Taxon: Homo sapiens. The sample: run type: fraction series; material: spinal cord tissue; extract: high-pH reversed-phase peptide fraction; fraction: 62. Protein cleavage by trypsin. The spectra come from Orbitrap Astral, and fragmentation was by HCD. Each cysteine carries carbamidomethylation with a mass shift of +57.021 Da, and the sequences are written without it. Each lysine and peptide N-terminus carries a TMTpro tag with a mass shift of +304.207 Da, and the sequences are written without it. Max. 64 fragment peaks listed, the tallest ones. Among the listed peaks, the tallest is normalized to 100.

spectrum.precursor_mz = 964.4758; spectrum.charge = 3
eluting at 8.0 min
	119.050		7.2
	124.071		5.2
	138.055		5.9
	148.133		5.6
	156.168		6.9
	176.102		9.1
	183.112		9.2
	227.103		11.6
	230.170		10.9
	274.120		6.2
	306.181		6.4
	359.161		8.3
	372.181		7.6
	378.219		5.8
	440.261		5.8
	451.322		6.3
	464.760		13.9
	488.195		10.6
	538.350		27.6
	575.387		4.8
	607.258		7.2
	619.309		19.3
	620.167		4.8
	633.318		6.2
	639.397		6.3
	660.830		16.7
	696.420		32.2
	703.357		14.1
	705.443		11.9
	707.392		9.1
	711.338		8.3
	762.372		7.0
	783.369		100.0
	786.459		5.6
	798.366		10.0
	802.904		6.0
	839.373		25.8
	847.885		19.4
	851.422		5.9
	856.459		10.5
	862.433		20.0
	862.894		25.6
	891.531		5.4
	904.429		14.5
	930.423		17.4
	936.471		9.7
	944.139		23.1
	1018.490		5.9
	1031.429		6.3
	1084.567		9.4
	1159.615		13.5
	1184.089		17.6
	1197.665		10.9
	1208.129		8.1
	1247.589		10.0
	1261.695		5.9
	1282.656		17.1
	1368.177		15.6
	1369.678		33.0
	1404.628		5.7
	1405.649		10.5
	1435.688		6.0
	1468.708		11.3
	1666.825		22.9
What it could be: {"INRDDEMSWNEIEVCGTSK": "confident, 99%"}
Modifications: only the fixed ones
Chemical formula: C109[13C]14H197N29[15N]4O42S2
Error: -1.1 ppm
Bonds covered: 9 of 18
Protein: E3 ubiquitin-protein ligase TRIM36 (TRIM36, Q9NQ86)
Protein positions: 455-473
Protein's organism: Homo sapiens
Identified fragments:
451.322: y1
538.350: y2
633.318: b8 2+
639.397: y3
696.420: y4
783.369: b10 2+
839.373: b11-NH3 2+
847.885: b11 2+
856.459: y5
904.429: b12 2+
1018.490: b14 2+
1084.567: y7
1197.665: y8
1247.589: b8-H2O